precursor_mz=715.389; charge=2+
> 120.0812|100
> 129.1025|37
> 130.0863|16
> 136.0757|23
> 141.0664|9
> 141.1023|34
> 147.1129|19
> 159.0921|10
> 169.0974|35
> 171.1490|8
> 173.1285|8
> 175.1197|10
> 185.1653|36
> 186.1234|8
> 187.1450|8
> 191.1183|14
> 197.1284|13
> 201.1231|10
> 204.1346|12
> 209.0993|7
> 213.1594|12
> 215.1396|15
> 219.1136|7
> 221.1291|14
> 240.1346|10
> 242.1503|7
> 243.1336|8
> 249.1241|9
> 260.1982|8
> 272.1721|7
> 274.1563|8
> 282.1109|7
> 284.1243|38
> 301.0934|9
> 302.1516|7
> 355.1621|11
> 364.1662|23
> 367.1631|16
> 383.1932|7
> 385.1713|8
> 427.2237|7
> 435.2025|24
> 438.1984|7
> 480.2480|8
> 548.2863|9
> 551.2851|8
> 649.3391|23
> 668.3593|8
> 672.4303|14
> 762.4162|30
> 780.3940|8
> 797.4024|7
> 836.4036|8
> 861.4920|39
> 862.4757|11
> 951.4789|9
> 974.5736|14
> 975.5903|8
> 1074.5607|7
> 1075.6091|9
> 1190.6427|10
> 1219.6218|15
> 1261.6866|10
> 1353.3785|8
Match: APADTIVLTLAC[+57.0215]GK
Confidence: secure
Not ruled out: n/a
Modifications: carbamidomethylation on C12 | Chemical formula: C62H108N16O20S | Share of listed intensity explained: 47% | Bond coverage: 12 of 13 | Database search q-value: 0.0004 | Residues the ladder does not order: A1-P2
Peak identities:
129.1025	y1-H2O
130.0863	y1-NH3
141.1023	a2
147.1129	y1
169.0974	b2
186.1234	y2-H2O
204.1346	y2
240.1346	b3
284.1243	PAD internal
355.1621	b4
364.1662	y3
385.1713	PADT internal
435.2025	y4
438.1984	b5-H2O
548.2863	y5
551.2851	b6-H2O
649.3391	y6
668.3593	b7
762.4162	y7
861.4920	y8
974.5736	y9
1075.6091	y10
1190.6427	y11
1261.6866	y12

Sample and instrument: For digestion, trypsin was used. Instrument: Q Exactive (fragmentation by HCD).